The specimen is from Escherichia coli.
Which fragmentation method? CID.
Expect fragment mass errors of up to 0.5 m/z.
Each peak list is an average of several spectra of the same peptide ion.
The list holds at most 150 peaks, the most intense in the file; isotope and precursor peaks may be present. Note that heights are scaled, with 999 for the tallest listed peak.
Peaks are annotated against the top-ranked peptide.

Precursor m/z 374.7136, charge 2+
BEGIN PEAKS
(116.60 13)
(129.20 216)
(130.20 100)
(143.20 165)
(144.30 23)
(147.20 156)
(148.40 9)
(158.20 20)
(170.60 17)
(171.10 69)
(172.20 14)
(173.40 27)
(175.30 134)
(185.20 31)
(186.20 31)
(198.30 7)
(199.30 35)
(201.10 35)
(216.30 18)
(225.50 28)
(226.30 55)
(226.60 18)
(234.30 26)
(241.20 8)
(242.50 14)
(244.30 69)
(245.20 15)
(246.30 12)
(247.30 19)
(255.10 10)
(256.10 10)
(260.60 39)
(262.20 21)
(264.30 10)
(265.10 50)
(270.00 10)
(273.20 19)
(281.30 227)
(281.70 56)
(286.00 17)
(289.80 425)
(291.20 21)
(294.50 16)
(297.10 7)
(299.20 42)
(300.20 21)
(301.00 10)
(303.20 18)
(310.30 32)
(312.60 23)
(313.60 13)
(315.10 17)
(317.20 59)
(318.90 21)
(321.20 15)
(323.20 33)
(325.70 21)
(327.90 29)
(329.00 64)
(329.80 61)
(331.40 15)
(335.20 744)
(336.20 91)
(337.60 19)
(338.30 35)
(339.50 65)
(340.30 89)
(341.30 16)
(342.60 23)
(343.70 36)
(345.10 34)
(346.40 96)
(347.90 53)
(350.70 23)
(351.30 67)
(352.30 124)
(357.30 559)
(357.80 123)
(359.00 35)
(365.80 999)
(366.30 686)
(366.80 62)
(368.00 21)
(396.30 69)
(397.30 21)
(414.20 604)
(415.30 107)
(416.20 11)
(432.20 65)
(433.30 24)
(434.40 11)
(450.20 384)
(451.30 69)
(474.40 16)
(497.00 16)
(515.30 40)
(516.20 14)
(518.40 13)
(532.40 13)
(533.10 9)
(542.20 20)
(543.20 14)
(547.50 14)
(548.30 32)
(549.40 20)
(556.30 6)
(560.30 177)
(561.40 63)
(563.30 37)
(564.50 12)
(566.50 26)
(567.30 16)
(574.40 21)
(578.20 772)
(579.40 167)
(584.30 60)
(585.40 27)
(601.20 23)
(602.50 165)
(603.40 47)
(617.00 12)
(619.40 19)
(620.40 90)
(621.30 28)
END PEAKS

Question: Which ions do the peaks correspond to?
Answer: y1-H2O 129.20 | a2 143.20 | y1 147.20 | b2 171.10 | b3-H2O 281.30 | y5(2+) 289.80 | b3 299.20 | y3 335.20 | y6(2+) 346.40 | parent-H2O(2+) 365.80 | b4-H2O 396.30 | b4 414.20 | b4+i 415.30 | y4-H2O 432.20 | y4-H2O+i 433.30 | y4 450.20 | y4+i 451.30 | b5 515.30 | b5+i 516.20 | y5-H2O 560.30 | y5-H2O+i 561.40 | y5 578.20 | b6-H2O 584.30 | b6 602.50 | b6+i 603.40

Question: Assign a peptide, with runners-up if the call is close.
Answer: GLKDTSK
P(correct): 0.99
Lower-ranked matches: none

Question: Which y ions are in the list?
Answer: y1, y3, y4, y5 and y6.

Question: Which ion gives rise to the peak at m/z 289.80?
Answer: The annotation at m/z 289.80 is y5(2+), which stands for the last 5 residues (KDTSK), charge 2+.

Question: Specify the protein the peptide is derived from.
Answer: Pyruvate dehydrogenase E1 component (aceE, P0AFG8), residues 216 to 222.

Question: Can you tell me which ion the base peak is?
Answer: m/z 365.80, ion parent-H2O(2+), the whole peptide after loss of water.